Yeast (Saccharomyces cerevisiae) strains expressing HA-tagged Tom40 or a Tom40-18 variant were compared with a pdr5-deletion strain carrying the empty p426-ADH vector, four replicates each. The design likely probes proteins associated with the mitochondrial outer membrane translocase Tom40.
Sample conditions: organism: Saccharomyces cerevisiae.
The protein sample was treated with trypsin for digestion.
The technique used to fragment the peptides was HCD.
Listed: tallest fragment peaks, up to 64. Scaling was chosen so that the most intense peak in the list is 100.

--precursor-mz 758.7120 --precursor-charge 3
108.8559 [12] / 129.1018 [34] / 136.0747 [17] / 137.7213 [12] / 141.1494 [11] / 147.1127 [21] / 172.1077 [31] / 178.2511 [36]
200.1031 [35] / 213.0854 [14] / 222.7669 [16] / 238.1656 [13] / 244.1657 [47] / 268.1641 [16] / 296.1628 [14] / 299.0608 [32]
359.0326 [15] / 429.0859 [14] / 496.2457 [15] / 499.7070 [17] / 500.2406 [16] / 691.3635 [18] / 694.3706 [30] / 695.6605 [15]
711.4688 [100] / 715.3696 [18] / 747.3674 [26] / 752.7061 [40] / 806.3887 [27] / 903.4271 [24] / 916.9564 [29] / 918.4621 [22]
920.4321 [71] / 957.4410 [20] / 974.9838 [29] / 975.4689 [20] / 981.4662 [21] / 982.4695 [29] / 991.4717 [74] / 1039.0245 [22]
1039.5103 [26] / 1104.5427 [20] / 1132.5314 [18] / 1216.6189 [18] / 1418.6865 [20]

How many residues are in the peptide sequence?
Residue count: 21.

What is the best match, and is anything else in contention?
QAIETANKADQLANDTENSLK
Probability: 0.99

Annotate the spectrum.
y1-H2O at 129.1018 | y1 at 147.1127 | a2 at 172.1077 | b2 at 200.1031 | b3-NH3 at 296.1628 | y9++ at 496.2457 | y6 at 691.3635 | precursor-H2O+++ at 752.7061 | y7 at 806.3887 | y17++ at 916.9564 | y8 at 920.4321 | y18++ at 981.4662 | y9 at 991.4717 | y10 at 1104.5427 | y13 at 1418.6865

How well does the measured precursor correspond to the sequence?
With a calculated m/z of 758.7118, the error comes to +0.3 ppm.

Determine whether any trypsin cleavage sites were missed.
The number of missed sites is 1: after K8.

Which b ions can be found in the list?
b2.